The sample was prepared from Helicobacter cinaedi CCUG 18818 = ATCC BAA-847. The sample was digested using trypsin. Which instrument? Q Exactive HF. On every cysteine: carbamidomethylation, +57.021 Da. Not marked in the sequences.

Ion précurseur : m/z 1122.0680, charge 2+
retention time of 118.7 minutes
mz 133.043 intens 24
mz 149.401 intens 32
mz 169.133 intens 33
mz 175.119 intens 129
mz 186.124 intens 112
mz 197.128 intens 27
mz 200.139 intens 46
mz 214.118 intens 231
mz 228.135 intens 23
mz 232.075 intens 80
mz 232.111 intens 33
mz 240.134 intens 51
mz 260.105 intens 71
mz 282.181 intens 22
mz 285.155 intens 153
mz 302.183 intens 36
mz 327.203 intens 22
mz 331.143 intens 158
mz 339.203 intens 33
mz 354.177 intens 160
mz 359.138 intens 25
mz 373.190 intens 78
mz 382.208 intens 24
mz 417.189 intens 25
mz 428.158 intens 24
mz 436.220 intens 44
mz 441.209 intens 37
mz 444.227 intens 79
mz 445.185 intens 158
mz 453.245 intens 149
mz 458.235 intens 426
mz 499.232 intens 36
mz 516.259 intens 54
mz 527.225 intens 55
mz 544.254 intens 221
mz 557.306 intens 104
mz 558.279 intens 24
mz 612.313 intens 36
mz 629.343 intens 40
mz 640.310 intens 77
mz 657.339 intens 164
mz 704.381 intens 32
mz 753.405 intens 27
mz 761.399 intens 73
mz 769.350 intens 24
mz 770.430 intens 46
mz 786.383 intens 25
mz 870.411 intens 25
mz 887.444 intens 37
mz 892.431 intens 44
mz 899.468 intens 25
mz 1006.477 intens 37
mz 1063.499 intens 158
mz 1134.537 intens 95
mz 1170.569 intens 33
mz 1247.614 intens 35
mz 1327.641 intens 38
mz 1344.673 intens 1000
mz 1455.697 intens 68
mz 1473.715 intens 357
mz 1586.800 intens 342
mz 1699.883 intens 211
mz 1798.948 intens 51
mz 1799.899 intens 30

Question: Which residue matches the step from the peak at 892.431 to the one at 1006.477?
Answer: A gap of 114.046 fits asparagine (N), residue mass 114.043.

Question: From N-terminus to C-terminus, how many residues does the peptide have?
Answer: It has 21 residues.

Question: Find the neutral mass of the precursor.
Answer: 2242.121 Da, i.e. (m/z − 1.00728) × 2.

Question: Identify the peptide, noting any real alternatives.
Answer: NVACVIIEPLAGNMGFVPADR (confidence 0.99)

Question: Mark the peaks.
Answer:
m/z 175.119: y1
m/z 458.235: y4
m/z 557.306: y5
m/z 761.399: y7
m/z 892.431: y8
m/z 1006.477: y9
m/z 1063.499: y10
m/z 1134.537: y11
m/z 1247.614: y12
m/z 1344.673: y13
m/z 1473.715: y14
m/z 1586.800: y15
m/z 1699.883: y16
m/z 1798.948: y17
m/z 214.118: b2
m/z 285.155: b3
m/z 445.185: b4
m/z 544.254: b5
m/z 657.339: b6
m/z 770.430: b7
m/z 899.468: b8
m/z 441.209: y4-NH3
m/z 1327.641: y13-NH3
m/z 1455.697: y14-H2O
m/z 428.158: b4-NH3
m/z 527.225: b5-NH3
m/z 640.310: b6-NH3
m/z 186.124: a2
m/z 417.189: a4
m/z 516.259: a5
m/z 629.343: a6
m/z 169.133: internal-VP-CO
m/z 197.128: internal-VP
m/z 232.075: internal-AC
m/z 232.111: internal-CV-CO
m/z 260.105: internal-CV
m/z 282.181: internal-PLA
m/z 331.143: internal-VAC
m/z 339.203: internal-PLAG
m/z 373.190: internal-CVI
m/z 444.227: internal-ACVI
m/z 453.245: internal-PLAGN
m/z 133.043: imm. C(cam)

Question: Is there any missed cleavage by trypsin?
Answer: Zero missed sites.

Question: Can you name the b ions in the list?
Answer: b2, b3, b4, b5, b6, b7 and b8.